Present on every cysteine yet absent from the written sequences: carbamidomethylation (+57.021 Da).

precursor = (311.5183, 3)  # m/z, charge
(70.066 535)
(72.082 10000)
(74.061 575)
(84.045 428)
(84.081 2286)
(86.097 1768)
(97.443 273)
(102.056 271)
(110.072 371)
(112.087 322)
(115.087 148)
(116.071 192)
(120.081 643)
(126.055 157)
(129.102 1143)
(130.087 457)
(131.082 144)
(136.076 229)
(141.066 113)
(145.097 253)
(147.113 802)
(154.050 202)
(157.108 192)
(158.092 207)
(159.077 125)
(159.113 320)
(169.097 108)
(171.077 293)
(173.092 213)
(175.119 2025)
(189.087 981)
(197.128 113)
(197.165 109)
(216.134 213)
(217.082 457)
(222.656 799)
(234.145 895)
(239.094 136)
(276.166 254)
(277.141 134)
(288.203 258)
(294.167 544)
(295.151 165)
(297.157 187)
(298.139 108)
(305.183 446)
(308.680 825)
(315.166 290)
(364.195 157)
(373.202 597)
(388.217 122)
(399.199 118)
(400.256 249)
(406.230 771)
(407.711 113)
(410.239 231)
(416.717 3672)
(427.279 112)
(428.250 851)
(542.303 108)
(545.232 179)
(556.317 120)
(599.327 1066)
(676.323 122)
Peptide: KGELVTASK
Reliability: 0.99
Chemical formula: C40H73N11O14 | Error: -0.8 ppm | Matched intensity: 57% | Bonds covered: 6 of 8 | Protein match: Alpha-adducin (Add1, E9Q1K3) | Location: 564-572 | Residues the ladder does not order: K1-E3
Ion assignments:
(70.066 535) "none"
(72.082 10000) "imm V"
(74.061 575) "y1^2"
(84.045 428) "imm E-H2O"
(84.081 2286) "imm K-NH3"
(86.097 1768) "imm L/I"
(97.443 273) "none"
(102.056 271) "imm E"
(110.072 371) "none"
(112.087 322) "none"
(115.087 148) "none"
(116.071 192) "none"
(120.081 643) "none"
(126.055 157) "none"
(129.102 1143) "y1-H2O"
(130.087 457) "y1-NH3"
(131.082 144) "internal AS-CO"
(136.076 229) "none"
(141.066 113) "internal AS-H2O"
(145.097 253) "internal TA-CO"
(147.113 802) "y1"
(154.050 202) "none"
(157.108 192) "none"
(158.092 207) "none"
(159.077 125) "internal AS"
(159.113 320) "none"
(169.097 108) "b2-NH3"
(171.077 293) "none"
(173.092 213) "internal TA"
(175.119 2025) "none"
(189.087 981) "none"
(197.128 113) "none"
(197.165 109) "none"
(216.134 213) "y2-H2O"
(217.082 457) "none"
(222.656 799) "none"
(234.145 895) "y2"
(239.094 136) "none"
(276.166 254) "none"
(277.141 134) "none"
(288.203 258) "none"
(294.167 544) "none"
(295.151 165) "none"
(297.157 187) "b3-H2O"
(298.139 108) "b3-NH3"
(305.183 446) "y3"
(308.680 825) "none"
(315.166 290) "b3"
(364.195 157) "none"
(373.202 597) "none"
(388.217 122) "y4-H2O"
(399.199 118) "none"
(400.256 249) "a4"
(406.230 771) "y4"
(407.711 113) "none"
(410.239 231) "b4-H2O"
(416.717 3672) "none"
(427.279 112) "none"
(428.250 851) "b4"
(542.303 108) "none"
(545.232 179) "none"
(556.317 120) "none"
(599.327 1066) "none"
(676.323 122) "none"

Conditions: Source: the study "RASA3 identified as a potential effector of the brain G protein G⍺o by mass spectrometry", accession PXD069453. The sample comes from Mus musculus. Sample details: material: whole brain lysate immunoprecipitate; treatment: anti-Gαo IP, GTPγS; dose: 100 µM nucleotide; extract: gel plug in-gel tryptic digest. For digestion, trypsin was used. Fragmentation: HCD; instrument: Q Exactive Plus.